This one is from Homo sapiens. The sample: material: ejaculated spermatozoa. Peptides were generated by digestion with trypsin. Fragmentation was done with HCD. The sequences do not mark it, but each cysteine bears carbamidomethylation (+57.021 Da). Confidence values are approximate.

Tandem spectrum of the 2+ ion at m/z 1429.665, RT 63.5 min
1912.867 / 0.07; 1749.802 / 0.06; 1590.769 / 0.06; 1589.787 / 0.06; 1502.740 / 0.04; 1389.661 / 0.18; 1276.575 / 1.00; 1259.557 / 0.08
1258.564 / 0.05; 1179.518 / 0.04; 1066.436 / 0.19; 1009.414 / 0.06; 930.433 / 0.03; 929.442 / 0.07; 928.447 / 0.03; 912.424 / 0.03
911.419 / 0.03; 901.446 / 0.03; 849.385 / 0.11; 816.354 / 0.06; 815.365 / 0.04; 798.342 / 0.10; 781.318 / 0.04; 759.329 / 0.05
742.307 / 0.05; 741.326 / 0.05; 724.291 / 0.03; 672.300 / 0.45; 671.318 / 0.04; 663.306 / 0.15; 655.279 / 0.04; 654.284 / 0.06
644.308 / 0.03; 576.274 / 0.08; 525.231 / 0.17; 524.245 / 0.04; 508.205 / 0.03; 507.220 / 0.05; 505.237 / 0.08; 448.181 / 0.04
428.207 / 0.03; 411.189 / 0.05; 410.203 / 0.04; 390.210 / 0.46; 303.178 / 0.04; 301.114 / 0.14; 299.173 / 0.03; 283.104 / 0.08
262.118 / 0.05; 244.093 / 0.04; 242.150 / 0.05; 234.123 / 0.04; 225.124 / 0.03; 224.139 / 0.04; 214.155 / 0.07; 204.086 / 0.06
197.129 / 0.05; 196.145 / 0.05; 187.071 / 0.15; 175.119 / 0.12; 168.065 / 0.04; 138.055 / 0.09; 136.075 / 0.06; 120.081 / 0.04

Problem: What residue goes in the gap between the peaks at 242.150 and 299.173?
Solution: Measured gap 57.023 versus residue mass 57.021: a match to glycine (G).

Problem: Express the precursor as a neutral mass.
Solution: The m/z less the proton mass (1.00728), all multiplied by 2, is 2857.315 Da.

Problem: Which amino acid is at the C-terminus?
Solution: The residue is arginine (R).

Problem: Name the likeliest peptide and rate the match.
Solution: QLGENFSGIYCSLLPLGCWSADSQR
Posterior probability: 0.99
Not ruled out: -

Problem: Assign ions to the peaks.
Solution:
120.081	Imm-F
136.075	Imm-Y
175.119	y1
187.071	internal GE
214.155	a2
224.139	b2-H2O
225.124	b2-NH3
234.123	internal NF-CO
242.150	b2
244.093	internal EN
262.118	internal NF
283.104	internal GEN-H2O
299.173	b3
301.114	internal GEN
303.178	y2
390.210	y3
410.203	b4-H2O
411.189	b4-NH3
448.181	internal GENF
505.237	y4
524.245	b5-H2O
525.231	b5-NH3
576.274	y5
663.306	y6
671.318	b6-H2O
672.300	b6-NH3
759.329	b7-NH3
815.365	b8-H2O
816.354	b8-NH3
849.385	y7
928.447	b9-H2O
929.442	b9-NH3
1009.414	y8
1066.436	y9
1179.518	y10
1258.564	y11-H2O
1259.557	y11-NH3
1276.575	y11
1389.661	y12
1502.740	y13
1589.787	y14
1749.802	y15
1912.867	y16

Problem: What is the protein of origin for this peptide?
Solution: Acylamino-acid-releasing enzyme (APEH, P13798), residues 351 to 375.

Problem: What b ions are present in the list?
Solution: b2 and b3.

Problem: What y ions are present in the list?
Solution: y1, y2, y3, y4, y5, y6, y7, y8, y9, y10, y11, y12, y13, y14, y15 and y16.

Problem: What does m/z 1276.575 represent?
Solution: Identity of m/z 1276.575: y11 - the last 11 residues (PLGCWSADSQR), charge 1+.